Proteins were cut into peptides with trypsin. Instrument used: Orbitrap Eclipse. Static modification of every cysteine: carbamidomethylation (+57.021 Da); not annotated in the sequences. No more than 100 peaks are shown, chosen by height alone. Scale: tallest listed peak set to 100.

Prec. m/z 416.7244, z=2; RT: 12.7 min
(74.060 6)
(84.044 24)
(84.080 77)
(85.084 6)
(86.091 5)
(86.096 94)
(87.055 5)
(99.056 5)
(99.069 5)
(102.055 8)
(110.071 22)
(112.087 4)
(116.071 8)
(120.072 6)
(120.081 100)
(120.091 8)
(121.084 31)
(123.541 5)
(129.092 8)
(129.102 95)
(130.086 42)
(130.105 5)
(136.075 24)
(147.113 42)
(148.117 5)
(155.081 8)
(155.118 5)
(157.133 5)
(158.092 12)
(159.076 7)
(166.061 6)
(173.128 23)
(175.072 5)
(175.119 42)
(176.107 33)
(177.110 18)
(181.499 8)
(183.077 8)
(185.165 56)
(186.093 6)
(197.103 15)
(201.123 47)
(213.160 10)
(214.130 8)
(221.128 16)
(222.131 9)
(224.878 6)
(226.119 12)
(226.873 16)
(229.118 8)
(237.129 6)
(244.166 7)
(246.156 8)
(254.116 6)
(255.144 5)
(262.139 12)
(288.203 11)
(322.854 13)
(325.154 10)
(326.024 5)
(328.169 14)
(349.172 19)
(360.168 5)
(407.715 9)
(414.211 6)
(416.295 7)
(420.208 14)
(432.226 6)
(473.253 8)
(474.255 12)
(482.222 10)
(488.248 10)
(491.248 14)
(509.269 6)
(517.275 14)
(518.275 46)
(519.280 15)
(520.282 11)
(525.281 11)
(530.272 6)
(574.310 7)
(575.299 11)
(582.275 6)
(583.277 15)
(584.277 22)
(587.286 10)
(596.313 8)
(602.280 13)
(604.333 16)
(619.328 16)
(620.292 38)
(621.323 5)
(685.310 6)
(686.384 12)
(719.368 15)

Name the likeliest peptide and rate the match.
LVEAASDK
How sure: 0.99

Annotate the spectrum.
84.044 = imm E-H2O, 84.080 = imm K-NH3, 85.084 = imm K-NH3 isotope, 86.096 = imm L/I, 102.055 = imm E, 129.102 = y1-H2O, 130.086 = y1-NH3, 130.105 = y1-H2O isotope, 147.113 = y1, 148.117 = y1 isotope, 185.165 = a2, 213.160 = b2, 262.139 = y2, 349.172 = y3, 407.715 = parent-H2O++, 420.208 = y4, 491.248 = y5, 602.280 = y6-H2O, 620.292 = y6, 719.368 = y7

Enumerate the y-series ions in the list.
y1, y2, y3, y4, y5, y6 and y7.

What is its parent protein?
ribose-5-phosphate isomerase (KIW84_030372, A0A9D4XP55, Pisum sativum), residues 166 to 173; the same sequence is also encoded elsewhere (other genes: 1).

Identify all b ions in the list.
b2.

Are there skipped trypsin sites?
Zero.